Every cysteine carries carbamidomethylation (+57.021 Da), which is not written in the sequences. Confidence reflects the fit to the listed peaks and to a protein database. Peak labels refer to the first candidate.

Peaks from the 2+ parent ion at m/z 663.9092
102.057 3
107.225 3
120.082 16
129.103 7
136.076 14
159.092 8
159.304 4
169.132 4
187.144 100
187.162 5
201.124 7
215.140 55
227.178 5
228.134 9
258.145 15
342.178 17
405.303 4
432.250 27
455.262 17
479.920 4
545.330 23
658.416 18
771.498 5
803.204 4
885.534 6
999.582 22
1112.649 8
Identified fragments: 129.10 (y(1)-H2O) | 187.14 (a(2)) | 215.14 (b(2)) | 228.13 (internal IN) | 258.15 (y(2)-H2O) | 342.18 (internal INN) | 432.25 (y(4)) | 455.26 (internal LINN) | 545.33 (y(5)) | 658.42 (y(6)) | 771.50 (y(7)) | 885.53 (y(8)) | 999.58 (y(9)) | 1112.65 (y(10))
Plausible peptides: {"TLINNLIIGVT(fo)K": "90%"}
Modified residues: formylation on T11
Bonds covered: 7 of 11
Precursor neutral mass: 1325.804 Da

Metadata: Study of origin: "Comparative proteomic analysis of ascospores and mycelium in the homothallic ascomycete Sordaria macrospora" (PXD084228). Material from Sordaria macrospora was analysed. Experimental condition: genotype: wild type; medium: SWG medium. The digestion used trypsin. Instrument: Q Exactive HF (fragmentation by HCD).